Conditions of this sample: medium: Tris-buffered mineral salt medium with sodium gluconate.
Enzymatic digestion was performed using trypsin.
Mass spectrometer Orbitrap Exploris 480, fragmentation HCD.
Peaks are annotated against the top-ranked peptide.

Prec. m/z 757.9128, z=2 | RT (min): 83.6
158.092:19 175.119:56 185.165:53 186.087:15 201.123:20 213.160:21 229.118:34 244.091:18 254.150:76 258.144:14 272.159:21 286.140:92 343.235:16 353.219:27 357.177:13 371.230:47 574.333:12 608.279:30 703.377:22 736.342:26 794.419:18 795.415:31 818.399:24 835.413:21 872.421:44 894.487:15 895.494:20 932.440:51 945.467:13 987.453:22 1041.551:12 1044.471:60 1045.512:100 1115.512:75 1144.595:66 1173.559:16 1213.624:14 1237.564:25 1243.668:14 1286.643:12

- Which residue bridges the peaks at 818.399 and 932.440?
  Between the peaks lies a gap of 114.041, matching asparagine (N), for which the residue mass is 114.043.

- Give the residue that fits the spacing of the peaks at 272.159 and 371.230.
  They sit 99.071 apart, and that matches valine (V) (residue mass 99.068).

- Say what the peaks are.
  y1-17 = 158.09 | y1 = 175.12 | internal LV-28 = 185.17 | internal LV = 213.16 | b3-18 = 254.15 | b3 = 272.16 | a4 = 343.24 | b4-18 = 353.22 | b4 = 371.23 | y5 = 574.33 | y6 = 703.38 | b8-17 = 795.42 | y7 = 818.40 | y8 = 932.44 | y9 = 1045.51 | y10 = 1144.60 | y11 = 1243.67

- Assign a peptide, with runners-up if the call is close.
  #1 GTLVVLNDEIQTGR | 0.99

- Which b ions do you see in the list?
  b3 and b4.

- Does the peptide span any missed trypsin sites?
  None.

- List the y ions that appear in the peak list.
  y1, y5, y6, y7, y8, y9, y10 and y11.

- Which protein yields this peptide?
  Periplasmic L-asparaginase II (ansB, Q1LN10), residues 195 to 208.